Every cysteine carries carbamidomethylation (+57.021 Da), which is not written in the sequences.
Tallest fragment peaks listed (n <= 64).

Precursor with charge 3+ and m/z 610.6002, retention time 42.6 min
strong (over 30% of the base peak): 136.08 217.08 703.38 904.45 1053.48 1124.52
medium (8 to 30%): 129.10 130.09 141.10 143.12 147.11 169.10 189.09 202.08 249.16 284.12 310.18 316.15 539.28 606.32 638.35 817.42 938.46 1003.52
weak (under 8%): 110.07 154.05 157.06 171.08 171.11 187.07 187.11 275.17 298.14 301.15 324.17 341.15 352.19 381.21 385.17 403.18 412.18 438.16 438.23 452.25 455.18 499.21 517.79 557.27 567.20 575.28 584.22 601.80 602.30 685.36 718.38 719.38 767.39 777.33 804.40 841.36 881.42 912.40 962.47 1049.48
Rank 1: YLSNNDEDDKDCTIK
Posterior probability: 0.60
Not ruled out: none
Measured neutral mass: 1828.779 Da
Ions assigned: 129.10: y(1)-H2O; 130.09: y(1)-NH3; 136.08: immonium Y; 147.11: y(1); 249.16: a(2); 777.33: y(13)²⁺
Likely also present: SEVSNPPAYGAK (2+), giving 217.08: b(2); 275.17: y(3); 316.15: b(3); 403.18: b(4); 438.23: y(4); 606.32: y(6); 703.38: y(7); 817.42: y(8); 904.45: y(9); 1003.52: y(10)

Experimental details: Digestion was done with trypsin. Fragmentation used: HCD.